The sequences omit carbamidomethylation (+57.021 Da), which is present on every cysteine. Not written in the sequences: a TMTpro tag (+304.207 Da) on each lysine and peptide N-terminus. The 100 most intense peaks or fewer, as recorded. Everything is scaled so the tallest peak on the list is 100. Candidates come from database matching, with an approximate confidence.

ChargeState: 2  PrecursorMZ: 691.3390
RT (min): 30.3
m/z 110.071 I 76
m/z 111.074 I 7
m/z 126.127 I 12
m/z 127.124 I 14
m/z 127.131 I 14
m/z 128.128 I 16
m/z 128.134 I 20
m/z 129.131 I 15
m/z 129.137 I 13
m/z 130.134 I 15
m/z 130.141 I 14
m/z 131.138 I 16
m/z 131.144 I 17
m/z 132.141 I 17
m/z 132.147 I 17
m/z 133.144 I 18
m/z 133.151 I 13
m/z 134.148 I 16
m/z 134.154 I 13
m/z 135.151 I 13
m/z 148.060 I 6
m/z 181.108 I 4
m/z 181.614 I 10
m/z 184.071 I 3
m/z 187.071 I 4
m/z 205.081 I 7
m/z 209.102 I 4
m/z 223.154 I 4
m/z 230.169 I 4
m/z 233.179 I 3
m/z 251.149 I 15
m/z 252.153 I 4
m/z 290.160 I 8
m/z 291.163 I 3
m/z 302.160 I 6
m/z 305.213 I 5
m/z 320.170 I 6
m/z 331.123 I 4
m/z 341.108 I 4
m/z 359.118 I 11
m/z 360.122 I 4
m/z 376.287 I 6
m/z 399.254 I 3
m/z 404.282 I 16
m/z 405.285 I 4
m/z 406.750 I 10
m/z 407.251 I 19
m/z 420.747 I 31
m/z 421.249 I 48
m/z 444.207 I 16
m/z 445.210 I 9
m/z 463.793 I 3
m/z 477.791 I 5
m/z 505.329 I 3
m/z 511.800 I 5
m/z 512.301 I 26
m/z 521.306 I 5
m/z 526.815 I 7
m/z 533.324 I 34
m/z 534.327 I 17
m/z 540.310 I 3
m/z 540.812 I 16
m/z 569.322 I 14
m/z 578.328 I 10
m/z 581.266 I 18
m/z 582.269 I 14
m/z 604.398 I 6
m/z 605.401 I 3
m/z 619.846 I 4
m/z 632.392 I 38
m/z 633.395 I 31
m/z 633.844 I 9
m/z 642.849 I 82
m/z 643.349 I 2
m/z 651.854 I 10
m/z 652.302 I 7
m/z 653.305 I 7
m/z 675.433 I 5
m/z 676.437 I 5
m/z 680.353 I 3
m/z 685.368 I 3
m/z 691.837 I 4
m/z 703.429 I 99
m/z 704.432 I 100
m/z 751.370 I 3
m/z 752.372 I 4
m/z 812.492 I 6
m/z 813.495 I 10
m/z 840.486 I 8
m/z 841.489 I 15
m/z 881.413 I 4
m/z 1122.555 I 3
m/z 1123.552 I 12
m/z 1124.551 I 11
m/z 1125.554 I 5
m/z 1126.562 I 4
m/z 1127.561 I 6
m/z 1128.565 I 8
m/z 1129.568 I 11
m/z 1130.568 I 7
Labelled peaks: 148.060: y1 +E, 205.081: y2 +G, 404.282: b1 +V, 533.324: b2 +E, 632.392: b3 +V, 703.429: b4 +A, 840.486: b5 +H, 420.747: b5++, 187.071: y2-H2O, 331.123: y4-H3PO4, 444.207: y5-H3PO4, 581.266: y6-H3PO4, 652.302: y7-H3PO4, 751.370: y8-H3PO4, 511.800: b7-H3PO4++, 540.310: b8-H3PO4++, 376.287: a1, 505.329: a2, 604.398: a3, 675.433: a4, 812.492: a5, 110.071: immonium H, 305.213: intact tag, 126.127: tag reporter, 127.124: tag reporter, 127.131: tag reporter, 128.128: tag reporter, 128.134: tag reporter, 129.131: tag reporter, 129.137: tag reporter, 130.134: tag reporter, 130.141: tag reporter, 131.138: tag reporter, 131.144: tag reporter, 132.141: tag reporter, 132.147: tag reporter, 133.144: tag reporter, 133.151: tag reporter, 134.148: tag reporter, 134.154: tag reporter, 135.151: tag reporter, 111.074: immonium H isotope, 405.285: b1 isotope, 445.210: y5-H3PO4 isotope, 534.327: b2 isotope, 582.269: y6-H3PO4 isotope, 605.401: a3 isotope, 633.395: b3 isotope
Proposed peptide: VEVAHIS[Phospho]GGE
Assignment confidence: near certain
Not ruled out: n/a
Elemental formula: C50[13C]7H94N13[15N]2O22P
Protein match: Zinc finger and BTB domain-containing protein 11 (ZBTB11, O95625)
Precursor neutral mass: 1380.663 Da
Order not shown by the fragments: I6-G8

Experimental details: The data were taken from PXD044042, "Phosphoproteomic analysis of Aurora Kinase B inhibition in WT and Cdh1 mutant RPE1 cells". The sample is from Homo sapiens. Recorded for this sample: strain: RPE1; material: cells; tmt mix: wild type and Cdh1 mutant, barasertib and untreated. Proteolytic enzyme: trypsin. Note that the data were acquired on Orbitrap Eclipse with HCD fragmentation.